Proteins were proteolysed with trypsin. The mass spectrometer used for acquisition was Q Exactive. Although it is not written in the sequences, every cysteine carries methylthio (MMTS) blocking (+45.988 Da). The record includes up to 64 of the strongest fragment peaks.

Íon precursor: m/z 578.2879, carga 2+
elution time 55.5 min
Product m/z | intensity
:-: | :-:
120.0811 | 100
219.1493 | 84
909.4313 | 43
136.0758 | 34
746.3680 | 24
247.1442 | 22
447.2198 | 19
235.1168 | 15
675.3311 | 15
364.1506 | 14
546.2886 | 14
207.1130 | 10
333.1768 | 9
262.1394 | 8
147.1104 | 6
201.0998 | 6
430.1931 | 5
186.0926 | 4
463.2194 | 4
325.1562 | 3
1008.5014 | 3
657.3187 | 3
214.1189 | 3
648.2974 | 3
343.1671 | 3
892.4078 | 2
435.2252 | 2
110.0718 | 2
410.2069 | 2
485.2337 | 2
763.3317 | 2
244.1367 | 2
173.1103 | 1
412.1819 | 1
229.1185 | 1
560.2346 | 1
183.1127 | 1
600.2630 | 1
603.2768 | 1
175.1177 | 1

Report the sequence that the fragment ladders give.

Neutral mass 1154.561 Da (precursor m/z 578.2879, 2+).

Starting from water plus a proton (19.018), the y series reads from the C-terminus:
y1 147.1104: +128.0926 = K
y2 262.1394: +115.0290 = D
y3 333.1768: +71.0374 = A
y4 447.2198: +114.0430 = N
y5 546.2886: +99.0688 = V
y6 675.3311: +129.0425 = E
y7 746.3680: +71.0369 = A
y8 909.4313: +163.0633 = Y
y9 1008.5014: +99.0701 = V
The gap from the last y ion to the whole peptide (MH+) is 147.07, which corresponds to F

b ions: N-terminus first, starting mass one proton (1.007):
b2 247.1442: +246.1369 = a gap consistent with F + V
b3 410.2069: +163.0627 = Y

The peptide assignment is FVYAEVNADK, for which the calculated mass is 1154.561 Da.

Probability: 0.99
What each peak is:
120.0811	imm(F)
219.1493	a2
909.4313	y8
136.0758	imm(Y)
746.3680	y7
247.1442	b2
447.2198	y4
675.3311	y6
364.1506	internal YAE
546.2886	y5
333.1768	y3
262.1394	y2
147.1104	y1
430.1931	y4-NH3
463.2194	internal VYAE
1008.5014	y9
657.3187	y6-H2O
214.1189	internal VN
892.4078	y8-NH3
410.2069	b3
229.1185	internal EV